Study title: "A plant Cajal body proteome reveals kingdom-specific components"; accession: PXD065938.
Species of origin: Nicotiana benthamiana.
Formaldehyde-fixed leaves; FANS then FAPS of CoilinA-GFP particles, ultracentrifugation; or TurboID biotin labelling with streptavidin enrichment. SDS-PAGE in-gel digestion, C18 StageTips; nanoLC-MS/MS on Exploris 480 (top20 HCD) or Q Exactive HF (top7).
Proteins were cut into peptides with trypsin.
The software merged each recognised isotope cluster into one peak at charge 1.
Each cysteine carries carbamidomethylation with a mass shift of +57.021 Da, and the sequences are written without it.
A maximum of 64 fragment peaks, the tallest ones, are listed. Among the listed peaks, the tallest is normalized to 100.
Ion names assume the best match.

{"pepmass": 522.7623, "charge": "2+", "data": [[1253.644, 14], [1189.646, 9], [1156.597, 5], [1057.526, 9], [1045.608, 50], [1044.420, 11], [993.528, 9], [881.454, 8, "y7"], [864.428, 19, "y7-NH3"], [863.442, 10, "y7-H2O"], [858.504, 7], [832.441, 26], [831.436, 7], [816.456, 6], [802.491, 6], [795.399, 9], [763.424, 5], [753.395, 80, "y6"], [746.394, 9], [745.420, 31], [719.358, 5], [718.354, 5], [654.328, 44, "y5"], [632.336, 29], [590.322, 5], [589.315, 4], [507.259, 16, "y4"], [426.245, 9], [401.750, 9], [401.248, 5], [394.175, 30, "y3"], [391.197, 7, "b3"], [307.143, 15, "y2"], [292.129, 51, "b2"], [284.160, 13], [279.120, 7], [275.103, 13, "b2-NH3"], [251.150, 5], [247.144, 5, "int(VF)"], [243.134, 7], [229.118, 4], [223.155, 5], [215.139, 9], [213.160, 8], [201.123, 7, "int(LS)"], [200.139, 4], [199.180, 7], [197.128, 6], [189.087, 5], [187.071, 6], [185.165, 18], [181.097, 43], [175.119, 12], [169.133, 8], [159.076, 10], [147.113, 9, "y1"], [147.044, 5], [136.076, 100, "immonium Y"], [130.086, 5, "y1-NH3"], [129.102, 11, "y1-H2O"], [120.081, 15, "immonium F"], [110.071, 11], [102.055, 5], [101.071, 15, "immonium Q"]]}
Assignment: YQVFLSCK
ID confidence: 0.99
Modified residues: only the fixed ones
Theoretical neutral mass: 1043.5110 Da
Error: -0.9 ppm
Intensity explained: 49%
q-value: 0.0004
Measured neutral mass: 1043.510 Da